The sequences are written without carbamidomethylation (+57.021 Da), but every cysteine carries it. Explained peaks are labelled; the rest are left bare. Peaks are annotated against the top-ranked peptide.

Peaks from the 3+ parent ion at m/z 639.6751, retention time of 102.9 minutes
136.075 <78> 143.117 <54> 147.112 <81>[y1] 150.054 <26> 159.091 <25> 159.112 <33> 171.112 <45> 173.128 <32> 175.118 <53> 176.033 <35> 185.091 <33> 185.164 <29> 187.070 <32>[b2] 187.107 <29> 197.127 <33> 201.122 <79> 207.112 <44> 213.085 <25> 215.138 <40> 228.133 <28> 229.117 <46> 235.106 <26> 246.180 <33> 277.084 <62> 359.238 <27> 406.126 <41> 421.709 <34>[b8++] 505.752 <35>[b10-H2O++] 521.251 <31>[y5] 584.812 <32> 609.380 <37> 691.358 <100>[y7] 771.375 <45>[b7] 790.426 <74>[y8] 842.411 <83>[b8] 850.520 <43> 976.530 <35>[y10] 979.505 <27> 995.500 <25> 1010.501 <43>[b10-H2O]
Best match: DARPPSFAVSVVGLSGTEK (0.90)
PTMs: none | Precursor mass error: +1.6 ppm | Share of listed intensity explained: 35% | Bond coverage: 8 of 18 | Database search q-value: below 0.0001 | Protein match: Rho GTPase activating protein 5 (ARHGAP5, A0A671VYX3) | Residues: 6-24 | Order not fixed by the main ion series: D1-A2, R3-F7, S10-V11, G13-L14, S15-E18

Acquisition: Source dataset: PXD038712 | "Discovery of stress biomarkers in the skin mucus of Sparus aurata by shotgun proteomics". In terms of species, the sample is from Sparus aurata. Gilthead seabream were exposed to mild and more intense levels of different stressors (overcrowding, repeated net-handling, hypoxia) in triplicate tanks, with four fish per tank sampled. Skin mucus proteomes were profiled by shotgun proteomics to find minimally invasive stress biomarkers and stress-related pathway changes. The sample: material: skin mucus; treatment: hypoxia. Digestion: trypsin. Mass spectrometer: Q Exactive.